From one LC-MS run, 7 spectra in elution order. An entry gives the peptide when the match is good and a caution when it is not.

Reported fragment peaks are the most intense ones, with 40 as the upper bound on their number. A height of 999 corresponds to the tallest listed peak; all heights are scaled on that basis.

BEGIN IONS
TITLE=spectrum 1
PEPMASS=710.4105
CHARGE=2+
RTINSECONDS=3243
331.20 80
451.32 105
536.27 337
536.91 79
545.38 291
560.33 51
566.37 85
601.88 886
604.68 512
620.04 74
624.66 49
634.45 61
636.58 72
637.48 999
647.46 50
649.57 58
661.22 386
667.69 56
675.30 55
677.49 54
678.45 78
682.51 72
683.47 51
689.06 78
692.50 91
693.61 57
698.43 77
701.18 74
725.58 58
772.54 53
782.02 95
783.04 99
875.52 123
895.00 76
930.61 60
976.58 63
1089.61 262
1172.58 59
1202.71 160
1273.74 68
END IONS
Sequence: (tmtpro)-NAGQTVTIIAQ
Match probability: 99%
PTMs: a TMTpro tag on the N-terminus
Bond coverage: 7 of 10
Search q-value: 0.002
Fragment annotation:
331.20	y3
545.38	y5
647.46	a4
675.30	b4
875.52	b6
930.61	y9
976.58	b7
1089.61	b8
1202.71	b9
1273.74	b10

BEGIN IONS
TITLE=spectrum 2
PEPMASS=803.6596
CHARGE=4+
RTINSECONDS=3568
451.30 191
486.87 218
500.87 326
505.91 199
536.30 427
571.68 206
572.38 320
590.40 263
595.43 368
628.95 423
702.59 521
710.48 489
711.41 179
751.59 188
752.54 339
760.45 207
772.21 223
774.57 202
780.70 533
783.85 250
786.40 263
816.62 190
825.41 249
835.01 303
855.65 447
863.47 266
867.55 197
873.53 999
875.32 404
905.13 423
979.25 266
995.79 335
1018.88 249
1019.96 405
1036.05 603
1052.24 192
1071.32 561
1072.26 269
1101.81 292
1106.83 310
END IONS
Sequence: (tmtpro)-GIDSEGHAANFVETEQIVHYN(deam)GSK(tmtpro)
Match probability: 98%
PTMs: a TMTpro tag on the N-terminus, deamidation on N21 and a TMTpro tag on K24
Bond coverage: 15 of 23
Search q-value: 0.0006
Fragment annotation:
451.30	y1
500.87	b7²⁺
505.91	y6²⁺
536.30	b8²⁺
590.40	b3
595.43	y3
628.95	b10²⁺
702.59	b11²⁺
710.48	y4
711.41	y4 iso1
780.70	b19³⁺
783.85	y18³⁺
816.62	b13²⁺
835.01	b20³⁺
855.65	y12²⁺
863.47	b6
873.53	y5
905.13	y13²⁺
995.79	b16²⁺
1052.24	b17²⁺
1071.32	y16²⁺
1101.81	b18²⁺
1106.83	y17²⁺

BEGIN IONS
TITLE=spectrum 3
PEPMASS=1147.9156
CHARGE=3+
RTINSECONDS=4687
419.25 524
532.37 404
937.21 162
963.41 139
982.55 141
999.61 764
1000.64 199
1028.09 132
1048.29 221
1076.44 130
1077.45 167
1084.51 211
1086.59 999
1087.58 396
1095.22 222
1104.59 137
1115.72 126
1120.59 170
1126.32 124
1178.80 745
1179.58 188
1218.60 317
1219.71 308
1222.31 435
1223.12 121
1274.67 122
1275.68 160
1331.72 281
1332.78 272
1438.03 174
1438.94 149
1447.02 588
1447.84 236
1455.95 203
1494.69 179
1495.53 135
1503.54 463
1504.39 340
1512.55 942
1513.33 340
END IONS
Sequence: (tmtpro)-PGPTQTLSPN(deam)GENNNDIIQDNNGTIIPFR
Match probability: 30%
Other contenders: (tmtpro)-PGPTQTLSPNGENNN(deam)DIIQDNNGTIIPFR (5%); (tmtpro)-PGPTQTLSPNGEN(deam)NNDIIQDNNGTIIPFR (5%); (tmtpro)-PGPTQTLSPNGENN(deam)NDIIQDNNGTIIPFR (5%)
Fragment annotation, taking the likeliest candidate:
419.25	y3
532.37	y4
982.55	b7-NH3
999.61	b7
1000.64	b7 iso1
1028.09	b17²⁺
1084.51	b18²⁺
1086.59	b8
1087.58	b8 iso1
1178.80	y21²⁺
1222.31	y22²⁺
1274.67	y11
1447.02	b25-H2O²⁺
1455.95	b25²⁺
1503.54	b26-H2O²⁺
1512.55	b26²⁺

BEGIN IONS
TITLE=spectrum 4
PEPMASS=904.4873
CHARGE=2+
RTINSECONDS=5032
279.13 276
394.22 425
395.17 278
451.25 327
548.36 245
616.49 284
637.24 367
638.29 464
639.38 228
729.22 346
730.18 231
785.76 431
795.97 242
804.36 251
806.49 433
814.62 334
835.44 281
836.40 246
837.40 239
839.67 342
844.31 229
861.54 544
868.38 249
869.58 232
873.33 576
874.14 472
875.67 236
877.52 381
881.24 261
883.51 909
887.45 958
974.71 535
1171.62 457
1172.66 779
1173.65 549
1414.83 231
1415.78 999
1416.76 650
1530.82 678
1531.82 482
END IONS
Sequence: (tmtpro)-VVILDEPTSGVDPY
Match probability: 75%
Fragment annotation:
279.13	y2
394.22	y3
616.49	b3
637.24	y6
835.44	y8
844.31	b5
1171.62	b8
1414.83	b11

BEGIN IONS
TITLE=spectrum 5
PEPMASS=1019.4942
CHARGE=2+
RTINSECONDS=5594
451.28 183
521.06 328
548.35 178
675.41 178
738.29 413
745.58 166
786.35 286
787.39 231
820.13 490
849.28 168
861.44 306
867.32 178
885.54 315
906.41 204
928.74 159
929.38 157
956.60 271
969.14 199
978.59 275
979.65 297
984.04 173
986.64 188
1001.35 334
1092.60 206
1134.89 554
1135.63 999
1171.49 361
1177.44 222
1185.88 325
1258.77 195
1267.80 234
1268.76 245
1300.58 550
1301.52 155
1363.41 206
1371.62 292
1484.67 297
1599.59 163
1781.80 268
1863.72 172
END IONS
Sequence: (tmtpro)-EQLGEFYEALDC(triox)LR
Match probability: 85%
PTMs: a TMTpro tag on the N-terminus and trioxidation on C12
Bond coverage: 8 of 13
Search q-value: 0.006
Fragment annotation:
675.41	b3
738.29	y6
849.28	y7-H2O
861.44	b5
867.32	y7
1171.49	b7
1177.44	y9
1300.58	b8
1301.52	b8 iso1
1363.41	y11
1371.62	b9
1484.67	b10
1599.59	b11
1863.72	b13

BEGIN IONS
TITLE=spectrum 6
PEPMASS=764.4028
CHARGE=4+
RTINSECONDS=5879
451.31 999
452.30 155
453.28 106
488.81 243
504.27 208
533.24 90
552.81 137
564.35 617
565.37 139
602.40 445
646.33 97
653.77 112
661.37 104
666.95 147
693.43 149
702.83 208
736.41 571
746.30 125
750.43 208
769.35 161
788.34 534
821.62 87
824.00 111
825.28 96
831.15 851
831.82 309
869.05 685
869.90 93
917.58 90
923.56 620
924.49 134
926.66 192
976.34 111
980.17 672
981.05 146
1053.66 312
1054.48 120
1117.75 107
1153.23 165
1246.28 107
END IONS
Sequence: (tmtpro)-DAGIDEAQVEQDAQALFQAGELK(tmtpro)
Match probability: 90%
PTMs: a TMTpro tag on the N-terminus and a TMTpro tag on K23
Bond coverage: 12 of 22
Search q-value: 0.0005
Fragment annotation:
451.31	y1
452.30	y1 iso1
564.35	y2
565.37	y2 iso1
602.40	b9²⁺
661.37	b4
693.43	y3
750.43	y4
788.34	b12²⁺
821.62	y5
824.00	b13²⁺
917.58	y14-H2O²⁺
923.56	b15²⁺
926.66	y14²⁺
976.34	b7 or y15²⁺
980.17	b16²⁺
1053.66	b17²⁺
1117.75	b18²⁺
1153.23	b19²⁺
1246.28	b21²⁺

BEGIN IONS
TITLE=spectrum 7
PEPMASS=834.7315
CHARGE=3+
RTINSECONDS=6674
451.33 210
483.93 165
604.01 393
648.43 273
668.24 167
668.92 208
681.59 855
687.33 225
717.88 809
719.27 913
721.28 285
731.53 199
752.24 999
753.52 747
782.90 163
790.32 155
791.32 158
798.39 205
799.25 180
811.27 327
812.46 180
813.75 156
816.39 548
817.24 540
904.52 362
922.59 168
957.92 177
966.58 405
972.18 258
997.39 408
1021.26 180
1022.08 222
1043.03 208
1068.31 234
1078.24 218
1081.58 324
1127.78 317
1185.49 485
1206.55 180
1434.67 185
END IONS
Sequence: (tmtpro)-GLDTETWVEVAWC(triox)ELQDR
Match probability: 40%
Fragment annotation:
604.01	b8²⁺
668.24	b9²⁺
717.88	b10²⁺
753.52	b11²⁺
791.32	y12²⁺
811.27	y6
812.46	y6 iso1
997.39	y7
1043.03	b15²⁺
1068.31	y8
1206.55	b8
1434.67	b10

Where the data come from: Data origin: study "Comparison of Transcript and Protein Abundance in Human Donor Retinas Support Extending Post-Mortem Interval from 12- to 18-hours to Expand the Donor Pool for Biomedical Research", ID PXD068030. Organism of origin: Homo sapiens. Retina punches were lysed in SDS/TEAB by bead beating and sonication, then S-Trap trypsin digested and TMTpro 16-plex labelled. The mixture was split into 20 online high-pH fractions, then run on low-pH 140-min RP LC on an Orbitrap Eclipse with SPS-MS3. Protein digestion was performed with trypsin. The spectra come from Orbitrap Eclipse, and fragmentation was by CID. Low-resolution MS/MS; allow 0.5 m/z on fragment masses.